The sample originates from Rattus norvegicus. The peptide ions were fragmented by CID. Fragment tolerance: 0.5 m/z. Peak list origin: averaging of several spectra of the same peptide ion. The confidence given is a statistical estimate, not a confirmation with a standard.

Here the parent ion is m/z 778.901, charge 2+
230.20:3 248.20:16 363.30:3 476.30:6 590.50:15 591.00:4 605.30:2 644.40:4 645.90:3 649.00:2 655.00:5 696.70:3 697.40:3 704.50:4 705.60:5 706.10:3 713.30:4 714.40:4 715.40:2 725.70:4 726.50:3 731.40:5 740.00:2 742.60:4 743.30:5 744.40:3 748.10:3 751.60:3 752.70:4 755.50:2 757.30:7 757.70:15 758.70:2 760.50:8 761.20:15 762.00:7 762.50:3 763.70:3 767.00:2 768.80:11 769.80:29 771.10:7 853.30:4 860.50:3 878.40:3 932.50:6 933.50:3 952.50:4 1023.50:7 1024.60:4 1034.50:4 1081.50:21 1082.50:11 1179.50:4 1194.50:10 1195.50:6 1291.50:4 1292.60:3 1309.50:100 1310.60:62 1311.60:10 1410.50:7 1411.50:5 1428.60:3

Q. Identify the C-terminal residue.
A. Lysine, i.e. K.

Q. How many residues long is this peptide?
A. 13 residues long.

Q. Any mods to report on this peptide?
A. No modification to report.

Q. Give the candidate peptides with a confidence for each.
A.
1. FTEGVYRVELDTK - high

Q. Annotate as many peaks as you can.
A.
230.20	y(2)-18
248.20	y(2)
363.30	y(3)
476.30	y(4)
590.50	y(10)(2+)
605.30	y(5)
697.40	b(6)
704.50	y(6)
769.80	p-18(2+)
853.30	b(7)
860.50	y(7)
952.50	b(8)
1023.50	y(8)
1024.60	y(8)+i
1081.50	b(9)
1082.50	b(9)+i
1179.50	y(10)
1194.50	b(10)
1195.50	b(10)+i
1309.50	b(11)
1310.60	b(11)+i
1410.50	b(12)
1411.50	b(12)+i

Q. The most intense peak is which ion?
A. That peak, m/z 1309.50, is b(11): the first 11 residues (FTEGVYRVELD), charge 1+.